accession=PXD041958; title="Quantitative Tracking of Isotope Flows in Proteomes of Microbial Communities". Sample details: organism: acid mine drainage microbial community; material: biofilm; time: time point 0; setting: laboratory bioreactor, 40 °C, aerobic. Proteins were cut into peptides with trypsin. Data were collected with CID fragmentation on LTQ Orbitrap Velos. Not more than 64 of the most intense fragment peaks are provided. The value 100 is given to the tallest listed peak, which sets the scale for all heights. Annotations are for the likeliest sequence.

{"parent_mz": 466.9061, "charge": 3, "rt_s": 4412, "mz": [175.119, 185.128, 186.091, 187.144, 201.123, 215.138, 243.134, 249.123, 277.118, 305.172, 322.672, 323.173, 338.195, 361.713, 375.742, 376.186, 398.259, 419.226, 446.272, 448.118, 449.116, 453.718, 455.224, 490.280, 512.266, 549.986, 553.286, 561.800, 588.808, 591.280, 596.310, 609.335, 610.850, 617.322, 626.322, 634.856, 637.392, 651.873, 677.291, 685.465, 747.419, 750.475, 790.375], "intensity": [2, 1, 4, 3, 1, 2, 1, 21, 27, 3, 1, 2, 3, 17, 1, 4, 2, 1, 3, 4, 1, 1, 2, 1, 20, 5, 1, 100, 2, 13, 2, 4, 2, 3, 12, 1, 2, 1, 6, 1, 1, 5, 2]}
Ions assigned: {"y4": 446.27, "y5": 609.34, "y5++": 305.17, "y6++": 361.71, "y7++": 419.23, "y8++": 512.27, "y9++": 561.80, "y10++": 626.32, "b2": 277.12, "b3": 376.19, "b5": 677.29, "b6": 790.38, "y9-NH3++": 553.29, "y10-H2O++": 617.32, "a2": 249.12}
Ranked matches:
1. FEVWDIYNGKK (firm)
Molecular formula: C67H95N15O18; Calculated mass: 1397.6980 Da; Share of listed intensity explained: 77%; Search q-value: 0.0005; Neutral mass: 1397.696 Da; Residues whose order the peaks leave open: N8-K11